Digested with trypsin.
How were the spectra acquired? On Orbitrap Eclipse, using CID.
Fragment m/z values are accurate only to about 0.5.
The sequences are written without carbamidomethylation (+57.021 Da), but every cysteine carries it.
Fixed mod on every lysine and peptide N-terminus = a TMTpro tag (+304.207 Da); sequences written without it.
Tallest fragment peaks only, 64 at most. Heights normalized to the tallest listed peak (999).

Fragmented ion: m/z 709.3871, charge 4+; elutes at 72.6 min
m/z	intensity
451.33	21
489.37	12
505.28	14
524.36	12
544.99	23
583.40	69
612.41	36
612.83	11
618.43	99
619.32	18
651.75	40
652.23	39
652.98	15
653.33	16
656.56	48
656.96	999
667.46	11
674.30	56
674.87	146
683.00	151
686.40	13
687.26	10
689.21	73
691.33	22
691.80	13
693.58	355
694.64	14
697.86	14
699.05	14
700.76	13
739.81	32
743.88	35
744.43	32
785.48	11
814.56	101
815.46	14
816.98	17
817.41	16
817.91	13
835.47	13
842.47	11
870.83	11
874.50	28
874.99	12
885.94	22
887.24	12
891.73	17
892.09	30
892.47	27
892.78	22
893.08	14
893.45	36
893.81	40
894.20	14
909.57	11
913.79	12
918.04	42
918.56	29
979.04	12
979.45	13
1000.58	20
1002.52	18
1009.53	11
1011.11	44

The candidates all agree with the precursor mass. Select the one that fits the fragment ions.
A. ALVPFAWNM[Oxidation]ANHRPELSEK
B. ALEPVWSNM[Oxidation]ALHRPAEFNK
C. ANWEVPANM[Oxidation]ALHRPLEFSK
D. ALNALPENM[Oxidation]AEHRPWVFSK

It's B: ALEPVWSNM[Oxidation]ALHRPAEFNK. Matched b and y ions by option: 5 for A, 20 for B, 5 for C and 6 for D.

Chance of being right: 99%
Interpreted peaks: 451.33 y1 | 743.88 y10++ | 874.50 y12++ | 918.04 y13++ | 1011.11 y14++ | 618.43 b3 | 814.56 b5 | 1000.58 b6 | 674.87 b9++ | 619.32 b3 isotope | 815.46 b5 isotope